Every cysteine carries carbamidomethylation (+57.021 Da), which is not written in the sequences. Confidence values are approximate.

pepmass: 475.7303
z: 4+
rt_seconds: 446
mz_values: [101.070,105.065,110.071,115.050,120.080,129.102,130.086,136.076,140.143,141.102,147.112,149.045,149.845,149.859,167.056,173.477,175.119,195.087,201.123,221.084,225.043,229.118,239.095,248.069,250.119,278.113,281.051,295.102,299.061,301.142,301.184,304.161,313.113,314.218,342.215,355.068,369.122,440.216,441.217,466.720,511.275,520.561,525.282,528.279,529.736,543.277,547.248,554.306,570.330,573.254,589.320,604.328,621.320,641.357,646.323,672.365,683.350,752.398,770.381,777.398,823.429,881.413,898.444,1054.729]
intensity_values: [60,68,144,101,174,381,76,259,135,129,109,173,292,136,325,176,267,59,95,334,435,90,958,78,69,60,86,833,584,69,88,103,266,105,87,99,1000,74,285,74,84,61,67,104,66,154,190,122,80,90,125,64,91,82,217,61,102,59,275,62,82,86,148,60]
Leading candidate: K[+114.0429]VLDANSCQSELHER (99%)
Modified residues: a diglycine remnant of ubiquitin on K1
Matched intensity: 18%
Cleavages seen: 12 of 14
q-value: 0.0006
Measured neutral mass: 1898.892 Da
Annotated peaks: y3 at 441.217, y6 at 770.381, y1 at 175.119, y7 at 898.444, Imm-H at 110.071, y4 at 554.306, a2 at 314.218, y2 at 304.161, y5 at 683.350, y9²⁺ at 573.254, b2 at 342.215, y7-NH3 at 881.413, b5 at 641.357, b4 at 570.330, y8²⁺ at 529.736, Imm-Q at 101.070

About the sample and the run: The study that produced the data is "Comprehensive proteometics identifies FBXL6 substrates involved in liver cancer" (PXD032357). This one is from Mus musculus. Sample conditions: material: liver tissue; health: hepatocellular carcinoma. Protease used: trypsin. The instrument in this experiment was Orbitrap Fusion; ions were fragmented by HCD.